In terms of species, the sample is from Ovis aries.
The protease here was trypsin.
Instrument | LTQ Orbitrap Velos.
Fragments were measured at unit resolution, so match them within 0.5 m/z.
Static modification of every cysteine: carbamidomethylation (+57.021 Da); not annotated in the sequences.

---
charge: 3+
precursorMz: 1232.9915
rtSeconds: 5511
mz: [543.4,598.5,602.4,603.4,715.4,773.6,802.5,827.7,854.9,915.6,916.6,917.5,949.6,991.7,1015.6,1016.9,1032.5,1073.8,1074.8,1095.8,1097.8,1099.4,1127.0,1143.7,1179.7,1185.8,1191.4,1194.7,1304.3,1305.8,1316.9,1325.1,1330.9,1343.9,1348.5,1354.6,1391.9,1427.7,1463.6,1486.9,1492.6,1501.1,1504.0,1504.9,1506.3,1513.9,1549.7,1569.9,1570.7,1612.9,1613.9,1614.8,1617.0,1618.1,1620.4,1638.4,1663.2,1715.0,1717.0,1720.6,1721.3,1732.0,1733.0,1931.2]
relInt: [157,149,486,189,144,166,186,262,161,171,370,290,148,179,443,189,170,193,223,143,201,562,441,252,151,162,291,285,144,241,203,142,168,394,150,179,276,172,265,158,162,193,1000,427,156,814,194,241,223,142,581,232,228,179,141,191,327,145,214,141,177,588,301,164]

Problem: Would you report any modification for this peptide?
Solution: None to report.

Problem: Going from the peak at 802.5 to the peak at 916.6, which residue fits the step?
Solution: It works out to 114.1, which fits asparagine (N) (residue mass 114.0).

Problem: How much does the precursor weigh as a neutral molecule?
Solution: Computed: 3695.953 Da. Method: (m/z − 1.00728) × 3.

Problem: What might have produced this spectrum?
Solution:
- EKDVSLTAFVLIALHEAKDICEAQVNSLGPSITK (high)

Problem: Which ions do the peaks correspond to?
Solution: y(6) at 602.4; y(6) isotope at 603.4; y(7) at 715.4; b(7) at 773.6; y(8) at 802.5; y(9) at 916.6; b(9) at 991.7; y(10) at 1015.6; b(20)++ at 1097.8; y(20)++ at 1099.4; y(11) at 1143.7; b(11)-H2O at 1185.8; y(22)++ at 1191.4; y(24)++ at 1304.3; b(12) at 1316.9; y(13) at 1343.9; y(26)++ at 1427.7; y(14)-NH3 at 1486.9; b(14) at 1501.1; y(14) at 1504.0; y(14) isotope at 1504.9; y(29)++ at 1569.9; y(15) at 1617.0; y(15) isotope at 1618.1; y(31)++ at 1663.2; y(16)-NH3 at 1715.0; y(32)++ at 1720.6; y(16) at 1732.0; y(16) isotope at 1733.0; y(18) at 1931.2

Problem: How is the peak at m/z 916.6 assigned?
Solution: That peak, m/z 916.6, is y(9): the last 9 residues (NSLGPSITK), charge 1+.

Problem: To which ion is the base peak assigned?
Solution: Assignment for m/z 1504.0: y(14), i.e. the last 14 residues (CEAQVNSLGPSITK), charge 1+.

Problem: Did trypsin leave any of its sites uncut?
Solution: The count is 2, after K2 and K18.

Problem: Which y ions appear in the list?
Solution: y6, y7, y8, y9, y10, y11, y13, y14, y15, y16, y18, y20, y22, y24, y26, y29, y31 and y32.